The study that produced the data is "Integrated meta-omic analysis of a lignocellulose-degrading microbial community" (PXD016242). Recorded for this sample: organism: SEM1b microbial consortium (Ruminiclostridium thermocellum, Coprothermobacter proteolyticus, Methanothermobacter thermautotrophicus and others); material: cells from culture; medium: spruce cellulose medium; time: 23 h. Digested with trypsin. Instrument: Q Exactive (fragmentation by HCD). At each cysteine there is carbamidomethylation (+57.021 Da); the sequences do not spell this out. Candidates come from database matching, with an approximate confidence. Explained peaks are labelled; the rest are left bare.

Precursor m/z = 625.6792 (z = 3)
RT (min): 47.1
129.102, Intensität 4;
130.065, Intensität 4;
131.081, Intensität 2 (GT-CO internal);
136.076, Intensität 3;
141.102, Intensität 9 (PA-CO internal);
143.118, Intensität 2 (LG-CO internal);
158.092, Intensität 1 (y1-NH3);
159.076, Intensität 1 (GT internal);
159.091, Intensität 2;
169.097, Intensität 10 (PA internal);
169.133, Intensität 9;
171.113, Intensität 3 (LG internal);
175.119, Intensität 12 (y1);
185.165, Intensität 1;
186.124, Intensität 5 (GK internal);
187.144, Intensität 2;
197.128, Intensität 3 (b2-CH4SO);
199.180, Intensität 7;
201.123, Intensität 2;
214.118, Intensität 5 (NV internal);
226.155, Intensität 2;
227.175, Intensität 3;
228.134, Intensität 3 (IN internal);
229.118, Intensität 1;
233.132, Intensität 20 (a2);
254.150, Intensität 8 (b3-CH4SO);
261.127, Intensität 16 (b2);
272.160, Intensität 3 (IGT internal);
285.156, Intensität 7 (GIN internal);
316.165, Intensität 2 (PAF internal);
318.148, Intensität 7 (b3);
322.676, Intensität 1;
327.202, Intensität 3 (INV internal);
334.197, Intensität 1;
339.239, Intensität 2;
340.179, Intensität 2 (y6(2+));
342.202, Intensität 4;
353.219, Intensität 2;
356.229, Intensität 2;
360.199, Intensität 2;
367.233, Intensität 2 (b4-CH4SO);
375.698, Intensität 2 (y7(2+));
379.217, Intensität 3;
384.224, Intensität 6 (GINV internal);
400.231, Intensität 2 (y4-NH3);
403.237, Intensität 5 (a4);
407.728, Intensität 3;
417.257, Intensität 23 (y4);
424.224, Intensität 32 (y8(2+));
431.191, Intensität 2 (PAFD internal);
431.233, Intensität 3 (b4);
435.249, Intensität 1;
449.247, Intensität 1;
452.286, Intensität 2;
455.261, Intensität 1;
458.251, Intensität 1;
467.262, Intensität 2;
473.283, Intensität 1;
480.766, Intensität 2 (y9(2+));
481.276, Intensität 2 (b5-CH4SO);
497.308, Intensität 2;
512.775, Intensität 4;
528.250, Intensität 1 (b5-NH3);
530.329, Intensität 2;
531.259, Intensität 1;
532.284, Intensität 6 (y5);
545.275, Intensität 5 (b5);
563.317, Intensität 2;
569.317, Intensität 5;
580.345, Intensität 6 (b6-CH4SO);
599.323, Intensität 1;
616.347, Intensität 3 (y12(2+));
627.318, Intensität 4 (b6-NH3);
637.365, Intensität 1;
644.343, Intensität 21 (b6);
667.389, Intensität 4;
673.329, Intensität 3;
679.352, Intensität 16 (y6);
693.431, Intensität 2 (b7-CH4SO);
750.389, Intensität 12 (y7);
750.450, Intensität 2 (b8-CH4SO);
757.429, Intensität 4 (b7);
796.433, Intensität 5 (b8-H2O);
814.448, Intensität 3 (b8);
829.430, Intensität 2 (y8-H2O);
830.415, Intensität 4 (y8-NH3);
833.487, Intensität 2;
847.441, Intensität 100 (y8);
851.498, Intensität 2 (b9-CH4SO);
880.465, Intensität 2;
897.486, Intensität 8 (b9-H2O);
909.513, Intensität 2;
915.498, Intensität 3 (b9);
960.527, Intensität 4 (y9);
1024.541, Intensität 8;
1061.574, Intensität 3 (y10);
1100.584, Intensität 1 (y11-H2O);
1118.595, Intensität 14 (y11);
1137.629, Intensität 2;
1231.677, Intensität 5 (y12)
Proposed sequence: M[Oxidation]LGINVIGTIPAFDGGKR [99%]
Theoretical neutral mass: 1874.0084 Da
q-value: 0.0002
Neutral mass: 1874.016 Da
Order taken from the database: M1-L2, G15-K17
Probably co-isolated: ILDIEHLLER [z=2] - b2 227.175, b3 342.202, y4 530.329, y5 667.389, y7 909.513, y8 1024.541, y9 1137.629